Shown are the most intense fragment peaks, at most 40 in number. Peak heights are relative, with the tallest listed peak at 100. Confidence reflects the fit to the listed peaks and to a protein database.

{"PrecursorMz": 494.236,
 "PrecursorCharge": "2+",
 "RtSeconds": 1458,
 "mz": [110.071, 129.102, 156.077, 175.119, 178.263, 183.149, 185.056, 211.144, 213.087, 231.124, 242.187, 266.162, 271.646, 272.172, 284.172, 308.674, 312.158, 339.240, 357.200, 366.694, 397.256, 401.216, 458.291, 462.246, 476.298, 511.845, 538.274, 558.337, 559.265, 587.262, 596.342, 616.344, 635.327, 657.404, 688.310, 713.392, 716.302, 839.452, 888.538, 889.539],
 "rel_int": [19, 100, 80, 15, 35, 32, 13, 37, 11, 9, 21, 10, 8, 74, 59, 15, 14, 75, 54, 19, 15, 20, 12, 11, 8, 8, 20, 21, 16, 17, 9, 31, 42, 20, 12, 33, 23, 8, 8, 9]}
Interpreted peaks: y1 175.12 | y2 272.17 | y3 401.22 | y4 538.27 | y5 635.33 | y6²⁺ 366.69 | b6 587.26 | b7 716.30 | a6 559.27 | a7 688.31 | Imm-H 110.07
Likeliest peptide: (pyro)-QSGPPHEPR
Confidence: 99%
Next best: none close
Modified residues: cyclisation to pyroglutamate on the N-terminus
Molecular formula: C42H62N14O14
Theoretical neutral mass: 986.4570 Da
Explained intensity: 26%
Cleavages seen: 6 of 8
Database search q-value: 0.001
Protein: Double-stranded RNA-specific adenosine deaminase (ADAR, P55265)
Location: 526-534
Organism: Homo sapiens

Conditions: The sample is from Homo sapiens. Enzyme field: none; sample not digested. Ion dissociation was performed by HCD.